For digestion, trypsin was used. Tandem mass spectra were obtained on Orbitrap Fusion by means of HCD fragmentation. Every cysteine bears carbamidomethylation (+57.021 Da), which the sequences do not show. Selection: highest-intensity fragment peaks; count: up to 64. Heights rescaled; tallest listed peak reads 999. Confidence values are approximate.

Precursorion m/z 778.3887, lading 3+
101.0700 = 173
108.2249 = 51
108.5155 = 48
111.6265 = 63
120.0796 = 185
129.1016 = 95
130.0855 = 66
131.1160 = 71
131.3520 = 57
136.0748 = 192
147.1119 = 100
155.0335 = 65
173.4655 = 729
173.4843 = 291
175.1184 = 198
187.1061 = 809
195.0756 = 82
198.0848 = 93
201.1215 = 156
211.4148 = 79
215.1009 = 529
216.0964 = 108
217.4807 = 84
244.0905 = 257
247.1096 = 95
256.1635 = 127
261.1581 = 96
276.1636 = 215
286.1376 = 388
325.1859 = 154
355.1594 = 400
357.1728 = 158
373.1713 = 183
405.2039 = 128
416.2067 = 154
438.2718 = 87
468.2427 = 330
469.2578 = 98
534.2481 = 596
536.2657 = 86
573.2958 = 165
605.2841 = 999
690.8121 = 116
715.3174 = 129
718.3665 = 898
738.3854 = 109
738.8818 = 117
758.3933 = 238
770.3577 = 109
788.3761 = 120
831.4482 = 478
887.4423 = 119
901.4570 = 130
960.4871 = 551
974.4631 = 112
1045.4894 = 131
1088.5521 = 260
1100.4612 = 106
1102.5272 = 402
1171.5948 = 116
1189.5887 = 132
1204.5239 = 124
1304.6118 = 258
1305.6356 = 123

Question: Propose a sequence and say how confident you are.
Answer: DVASLSSQLQDTQELLAEETR
Confidence in the match: 99%

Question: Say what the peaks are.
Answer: immonium Q (101.0700) | y1 (175.1184) | a2 (187.1061) | int(SQ-H2O) (198.0848) | int(SL) (201.1215) | b2 (215.1009) | int(SQ) (216.0964) | int(QD) (244.0905) | y2 (276.1636) | b3 (286.1376) | b4-H2O (355.1594) | int(LQD) (357.1728) | b4 (373.1713) | y3 (405.2039) | b5-H2O (468.2427) | y4 (534.2481) | y9-NH3²⁺ (536.2657) | y5 (605.2841) | y6 (718.3665) | b8-H2O (770.3577) | b8 (788.3761) | y7 (831.4482) | b9 (901.4570) | y8 (960.4871) | y9 (1088.5521) | y10-H2O (1171.5948) | y10 (1189.5887) | y11 (1304.6118)